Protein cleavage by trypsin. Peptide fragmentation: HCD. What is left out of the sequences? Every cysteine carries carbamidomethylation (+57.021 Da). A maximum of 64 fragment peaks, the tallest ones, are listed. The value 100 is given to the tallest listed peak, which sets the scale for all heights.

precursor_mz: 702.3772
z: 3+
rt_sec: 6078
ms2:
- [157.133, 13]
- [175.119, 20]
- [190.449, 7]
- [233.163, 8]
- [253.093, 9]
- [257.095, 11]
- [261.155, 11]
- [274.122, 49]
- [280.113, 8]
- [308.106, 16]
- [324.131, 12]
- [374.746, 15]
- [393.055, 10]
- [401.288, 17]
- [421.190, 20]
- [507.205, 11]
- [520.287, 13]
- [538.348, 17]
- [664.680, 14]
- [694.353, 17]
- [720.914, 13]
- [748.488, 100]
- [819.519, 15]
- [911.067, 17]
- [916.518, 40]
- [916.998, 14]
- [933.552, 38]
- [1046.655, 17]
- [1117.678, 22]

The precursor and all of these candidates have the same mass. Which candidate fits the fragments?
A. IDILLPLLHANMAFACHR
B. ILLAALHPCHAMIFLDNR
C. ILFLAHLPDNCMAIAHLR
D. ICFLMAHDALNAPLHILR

Option D, ICFLMAHDALNAPLHILR.

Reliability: confident
Fragment assignments:
- y1, 175.119
- internal HD, 253.093
- b2, 274.122
- internal CF-CO, 280.113
- internal CF, 308.106
- internal AHD, 324.131
- y6++, 374.746
- y3, 401.288
- b3, 421.190
- y4, 538.348
- y17+++, 664.680
- y13++, 720.914
- y6, 748.488
- y7, 819.519
- y16++, 916.518
- y8, 933.552
- y9, 1046.655
- y10, 1117.678